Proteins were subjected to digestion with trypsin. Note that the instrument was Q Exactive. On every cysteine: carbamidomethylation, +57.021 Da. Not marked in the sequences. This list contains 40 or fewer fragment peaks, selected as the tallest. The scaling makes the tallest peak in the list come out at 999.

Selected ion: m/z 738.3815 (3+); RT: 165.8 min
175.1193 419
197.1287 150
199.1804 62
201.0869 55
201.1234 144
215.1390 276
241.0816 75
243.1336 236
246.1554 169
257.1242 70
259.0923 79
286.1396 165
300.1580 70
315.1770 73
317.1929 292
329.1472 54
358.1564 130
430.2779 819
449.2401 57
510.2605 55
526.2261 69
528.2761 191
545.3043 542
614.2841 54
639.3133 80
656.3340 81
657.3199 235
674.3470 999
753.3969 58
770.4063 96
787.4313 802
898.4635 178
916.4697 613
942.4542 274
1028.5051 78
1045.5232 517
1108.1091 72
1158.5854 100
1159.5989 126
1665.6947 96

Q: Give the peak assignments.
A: 175.1193 -> y1 | 201.0869 -> int. AE | 201.1234 -> b2 | 215.1390 -> int. EL-CO | 241.0816 -> int. EE-H2O | 243.1336 -> int. EL | 246.1554 -> y2 | 257.1242 -> int. QQ | 259.0923 -> int. EE | 286.1396 -> int. LGD | 300.1580 -> int. ELG | 317.1929 -> y3 | 329.1472 -> int. QAE | 430.2779 -> y4 | 528.2761 -> b5 | 545.3043 -> y5 | 639.3133 -> b6-H2O | 656.3340 -> y6-H2O | 657.3199 -> b6 | 674.3470 -> y6 | 770.4063 -> b7 | 787.4313 -> y7 | 898.4635 -> y8-H2O | 916.4697 -> y8 | 942.4542 -> b9 | 1045.5232 -> y9

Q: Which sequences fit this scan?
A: LSQQAELGDILEEIEDLAAR
Estimated confidence: 0.99

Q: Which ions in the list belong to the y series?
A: y1, y2, y3, y4, y5, y6, y7, y8 and y9.

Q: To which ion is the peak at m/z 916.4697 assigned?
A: The annotation at m/z 916.4697 is y8, which stands for the last 8 residues (EIEDLAAR), charge 1+.

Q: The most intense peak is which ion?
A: The annotation at m/z 674.3470 is y6, which stands for the last 6 residues (EDLAAR), charge 1+.